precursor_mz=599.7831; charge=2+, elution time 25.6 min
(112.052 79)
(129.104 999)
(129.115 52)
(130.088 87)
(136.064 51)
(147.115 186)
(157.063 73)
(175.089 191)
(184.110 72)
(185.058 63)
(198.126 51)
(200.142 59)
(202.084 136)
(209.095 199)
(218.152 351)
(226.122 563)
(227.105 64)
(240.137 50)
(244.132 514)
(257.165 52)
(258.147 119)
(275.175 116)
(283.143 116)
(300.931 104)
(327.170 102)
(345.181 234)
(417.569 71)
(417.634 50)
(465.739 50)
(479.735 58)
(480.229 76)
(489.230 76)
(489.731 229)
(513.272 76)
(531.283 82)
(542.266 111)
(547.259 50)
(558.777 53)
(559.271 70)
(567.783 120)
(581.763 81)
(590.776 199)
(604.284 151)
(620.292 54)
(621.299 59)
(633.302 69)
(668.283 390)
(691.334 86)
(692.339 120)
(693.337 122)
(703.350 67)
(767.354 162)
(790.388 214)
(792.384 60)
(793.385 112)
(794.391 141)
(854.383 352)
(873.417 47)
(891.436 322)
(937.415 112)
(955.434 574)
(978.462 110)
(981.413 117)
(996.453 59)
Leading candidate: DKTSVGMM(ox)DAK - 50%; or DKTSVGM(ox)MDAK - 45%
Precursor neutral mass: 1197.552 Da
Identified fragments (first sequence): y1-18 at 129.10; y1-17 at 130.09; y1 at 147.12; y2-18 at 200.14; y2 at 218.15; b2-18 at 226.12; b2-17 at 227.11; b2 at 244.13; b3-18 at 327.17; b3 at 345.18; b5-18 at 513.27; b5 at 531.28; y10^2 at 542.27; y5-64 at 547.26; parent-64^2 at 567.78; parent-18^2 at 590.78; y6-64 at 604.28; y6 at 668.28; y7-64 at 703.35; y7 at 767.35; y8-64 at 790.39; y8 at 854.38; y9-64 at 891.44; y9-18 at 937.42; y9 at 955.43; b9 at 981.41

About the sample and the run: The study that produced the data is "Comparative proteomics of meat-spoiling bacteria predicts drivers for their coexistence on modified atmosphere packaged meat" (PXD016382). Sample conditions: material: bacterial cells; medium: meat simulation medium; time: exponential growth phase. Proteins were cut into peptides with trypsin. MS instrument: Q Exactive HF-X | fragmentation: HCD.